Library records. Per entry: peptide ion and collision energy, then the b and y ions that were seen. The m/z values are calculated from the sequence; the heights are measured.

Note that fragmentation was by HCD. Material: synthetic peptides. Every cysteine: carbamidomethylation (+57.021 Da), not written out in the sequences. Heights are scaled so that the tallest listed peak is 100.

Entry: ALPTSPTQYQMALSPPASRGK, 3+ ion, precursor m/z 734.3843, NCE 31
- {712.410, 100} [y(7)]
- {356.709, 72} [y(7)++]
- {799.442, 52} [y(8)]
- {1009.012, 36} [y(19)++]
- {866.446, 33} [y(16)++]
- {615.357, 29} [y(6)]
- {909.962, 25} [y(17)++]
- {185.128, 21} [b(2)]
- {912.526, 19} [y(9)]
- {400.225, 17} [y(8)++]
- {960.486, 14} [y(18)++]
- {983.563, 12} [y(10)]
- {147.113, 10} [y(1)]
- {1114.604, 8} [y(11)]
- {1242.662, 6} [y(12)]
- {1405.726, 5} [y(13)]
- {204.134, 5} [y(2)]
- {308.182, 5} [y(6)++]
- {492.285, 4} [y(10)++]
- {703.366, 3} [y(13)++]
- {518.305, 2} [y(5)]

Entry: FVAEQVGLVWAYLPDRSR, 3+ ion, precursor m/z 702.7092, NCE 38
- {930.492, 100} [y(16)++]
- {247.144, 90} [b(2)]
- {716.888, 79} [y(12)++]
- {418.252, 53} [y(3)]
- {766.423, 44} [y(13)++]
- {830.452, 35} [y(14)++]
- {894.973, 26} [y(15)++]
- {582.301, 23} [y(9)++]
- {631.836, 22} [y(10)++]
- {318.181, 22} [b(3)]
- {175.119, 20} [y(1)]
- {262.151, 17} [y(2)]
- {630.332, 15} [y(5)]
- {489.262, 10} [y(8)++]
- {1163.596, 10} [y(9)]
- {977.516, 9} [y(8)]
- {688.378, 8} [y(11)++]
- {980.026, 6} [y(17)++]
- {906.479, 6} [y(7)]
- {743.416, 6} [y(6)]
- {209.630, 5} [y(3)++]
- {447.224, 5} [b(4)]
- {1262.664, 5} [y(10)]
- {453.743, 5} [y(7)++]
- {1432.770, 3} [y(12)]
- {575.282, 3} [b(5)]
- {372.212, 3} [y(6)++]
- {267.143, 2} [y(4)++]
- {315.670, 2} [y(5)++]
- {922.988, 2} [b(16)++]
- {1375.748, 2} [y(11)]
- {533.279, 1} [y(4)]

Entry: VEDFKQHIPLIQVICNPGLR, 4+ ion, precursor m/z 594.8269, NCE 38
- {716.351, 100} [y(6)]
- {442.277, 68} [y(4)]
- {556.320, 36} [y(5)]
- {829.435, 30} [y(7)]
- {997.510, 28} [b(8)]
- {604.327, 26} [b(10)++]
- {175.119, 22} [y(1)]
- {229.118, 18} [b(2)]
- {344.145, 14} [b(3)]
- {884.426, 13} [b(7)]
- {547.785, 13} [b(9)++]
- {221.642, 13} [y(4)++]
- {928.503, 12} [y(8)]
- {660.869, 12} [b(11)++]
- {499.259, 12} [b(8)++]
- {724.898, 12} [b(12)++]
- {345.224, 10} [y(3)]
- {442.717, 8} [b(7)++]
- {1320.731, 5} [b(11)]
- {288.203, 4} [y(2)]
- {1207.647, 4} [b(10)]
- {747.367, 3} [b(6)]
- {774.433, 3} [b(13)++]
- {1094.563, 2} [b(9)]
- {415.221, 1} [y(7)++]

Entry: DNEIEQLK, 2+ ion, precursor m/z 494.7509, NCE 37
- {517.298, 100} [y(4)]
- {230.077, 85} [b(2)]
- {260.197, 70} [y(2)]
- {147.113, 56} [y(1)]
- {630.382, 46} [y(5)]
- {759.425, 25} [y(6)]
- {359.120, 25} [b(3)]
- {388.255, 22} [y(3)]

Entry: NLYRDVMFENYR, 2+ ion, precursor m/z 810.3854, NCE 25
- {1168.546, 100} [b(9)]
- {958.445, 77} [y(7)]
- {452.225, 73} [y(3)]
- {662.326, 64} [b(5)]
- {175.119, 48} [y(1)]
- {1073.472, 40} [y(8)]
- {1445.652, 31} [b(11)]
- {228.134, 30} [b(2)]
- {547.299, 27} [b(4)]
- {859.377, 23} [y(6)]
- {1039.503, 23} [b(8)]
- {728.336, 21} [y(5)]
- {1282.589, 21} [b(10)]
- {892.435, 21} [b(7)]
- {391.198, 19} [b(3)]
- {761.394, 19} [b(6)]
- {581.268, 18} [y(4)]
- {615.290, 16} [y(9)++]

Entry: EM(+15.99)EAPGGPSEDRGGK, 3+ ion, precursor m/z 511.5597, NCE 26
- {528.757, 100} [y(11)++]
- {628.797, 17} [y(13)++]
- {564.276, 13} [y(12)++]
- {480.231, 5} [y(10)++]
- {451.720, 4} [y(9)++]
- {423.209, 3} [y(8)++]
- {277.085, 2} [b(2)]
- {845.411, 1} [y(8)]
- {959.454, 1} [y(10)]
- {417.257, 1} [y(4)]
- {209.132, 1} [y(4)++]
- {748.358, 1} [y(7)]
- {532.284, 1} [y(5)]
- {688.261, 1} [b(7)]
- {702.315, 1} [y(14)++]
- {406.128, 1} [b(3)]
- {902.433, 1} [y(9)]
- {477.165, 1} [b(4)]
- {661.326, 1} [y(6)]
- {1056.507, 1} [y(11)]
- {266.646, 1} [y(5)++]
- {261.156, 1} [y(3)]
- {147.113, 1} [y(1)]
- {374.683, 1} [y(7)++]

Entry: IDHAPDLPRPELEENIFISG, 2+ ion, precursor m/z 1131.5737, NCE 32
- {863.923, 100} [b(15)++]
- {366.177, 81} [b(3)]
- {437.214, 71} [b(4)]
- {920.465, 57} [b(16)++]
- {994.000, 41} [b(17)++]
- {1825.933, 31} [y(16)]
- {1403.717, 17} [y(12)]
- {806.902, 17} [b(14)++]
- {1050.542, 15} [b(18)++]
- {1613.853, 12} [y(14)]
- {649.294, 11} [b(6)]
- {762.378, 9} [b(7)]
- {1500.769, 8} [y(13)]
- {1354.711, 5} [b(12)]
- {1612.797, 5} [b(14)]
- {702.362, 5} [y(12)++]
- {1726.839, 5} [b(15)]
- {742.381, 4} [b(13)++]
- {163.071, 4} [y(2)]
- {1241.627, 4} [b(11)]
- {276.155, 3} [y(3)]

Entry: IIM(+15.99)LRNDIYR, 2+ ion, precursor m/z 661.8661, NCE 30
- {451.266, 100} [y(3)]
- {175.119, 61} [y(1)]
- {872.466, 43} [b(7)]
- {227.175, 16} [b(2)]
- {985.550, 13} [b(8)]
- {1148.613, 12} [b(9)]
- {680.336, 12} [y(5)]
- {475.264, 12} [y(7)++]
- {338.182, 9} [y(2)]
- {374.211, 5} [b(3)]

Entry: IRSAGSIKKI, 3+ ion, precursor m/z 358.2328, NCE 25
- {480.303, 100} [y(9)++]
- {471.298, 22} [b(9)++]
- {572.315, 17} [b(6)]
- {388.292, 16} [y(3)]
- {485.283, 14} [b(5)]
- {260.197, 9} [y(2)]
- {685.399, 8} [b(7)]
- {813.494, 8} [b(8)]
- {428.262, 6} [b(4)]
- {294.708, 6} [y(5)++]
- {357.224, 5} [b(3)]
- {251.192, 5} [y(4)++]
- {501.376, 4} [y(4)]
- {132.102, 4} [y(1)]
- {323.218, 3} [y(6)++]
- {588.408, 2} [y(5)]
- {645.429, 2} [y(6)]
- {270.192, 2} [b(2)]
- {286.661, 1} [b(6)++]
- {402.253, 1} [y(8)++]
- {214.634, 1} [b(4)++]
- {179.116, 1} [b(3)++]
- {407.251, 1} [b(8)++]
- {194.650, 1} [y(3)++]
- {243.145, 1} [b(5)++]

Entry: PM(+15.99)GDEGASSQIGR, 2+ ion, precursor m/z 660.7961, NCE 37
- {1076.497, 100} [y(11)]
- {775.406, 71} [y(8)]
- {904.448, 57} [y(9)]
- {245.095, 40} [b(2)]
- {647.347, 34} [y(6)]
- {1019.475, 20} [y(10)]
- {175.119, 20} [y(1)]
- {232.140, 19} [y(2)]
- {417.144, 19} [b(4)]
- {560.315, 18} [y(5)]
- {718.384, 18} [y(7)]
- {345.224, 15} [y(3)]
- {1223.532, 8} [y(12)]
- {473.283, 7} [y(4)]

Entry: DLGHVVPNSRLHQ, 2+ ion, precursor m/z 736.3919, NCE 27
- {851.448, 100} [y(7)]
- {522.267, 58} [b(5)]
- {621.336, 56} [b(6)]
- {950.517, 51} [y(8)]
- {423.199, 43} [b(4)]
- {663.357, 28} [b(12)++]
- {622.336, 28} [y(11)++]
- {1049.585, 25} [y(9)]
- {678.878, 17} [y(12)++]
- {593.826, 16} [y(10)++]
- {284.135, 6} [y(2)]
- {1188.648, 4} [b(11)]
- {147.076, 3} [y(1)]
- {754.395, 2} [y(6)]
- {640.353, 2} [y(5)]
- {397.219, 1} [y(3)]
- {594.828, 1} [b(11)++]
- {1325.707, 1} [b(12)]
- {1243.665, 1} [y(11)]
- {1075.564, 1} [b(10)]
- {229.118, 1} [b(2)]
- {832.431, 1} [b(8)]
- {553.320, 1} [y(4)]
- {525.296, 1} [y(9)++]
- {1186.644, 1} [y(10)]
- {538.286, 1} [b(10)++]
- {426.228, 1} [y(7)++]
- {286.140, 1} [b(3)]